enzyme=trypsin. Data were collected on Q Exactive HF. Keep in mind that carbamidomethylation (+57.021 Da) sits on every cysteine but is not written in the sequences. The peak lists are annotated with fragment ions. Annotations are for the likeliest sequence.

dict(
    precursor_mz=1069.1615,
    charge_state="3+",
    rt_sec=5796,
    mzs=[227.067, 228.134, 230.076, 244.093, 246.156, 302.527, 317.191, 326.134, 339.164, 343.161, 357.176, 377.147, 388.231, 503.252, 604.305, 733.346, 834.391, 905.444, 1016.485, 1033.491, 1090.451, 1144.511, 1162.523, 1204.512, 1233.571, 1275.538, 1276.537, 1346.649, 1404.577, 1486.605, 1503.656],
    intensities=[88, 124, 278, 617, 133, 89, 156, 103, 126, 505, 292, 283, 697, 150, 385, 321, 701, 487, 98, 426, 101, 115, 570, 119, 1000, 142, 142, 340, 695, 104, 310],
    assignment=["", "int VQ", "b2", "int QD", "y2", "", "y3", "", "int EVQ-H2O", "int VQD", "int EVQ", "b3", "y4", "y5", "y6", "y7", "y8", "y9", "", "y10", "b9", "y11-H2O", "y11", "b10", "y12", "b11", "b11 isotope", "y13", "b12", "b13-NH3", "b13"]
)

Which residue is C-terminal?
Arginine (R)

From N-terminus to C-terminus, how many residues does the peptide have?
It has 29 residues.

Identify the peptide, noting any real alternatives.
DNFLANHYDNAEVQDLIAEQATETDAAAR
Estimated confidence: 99%
Other contenders: nothing close

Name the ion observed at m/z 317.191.
The peak at m/z 317.191 belongs to y3, i.e. the last 3 residues (AAR), charge 1+.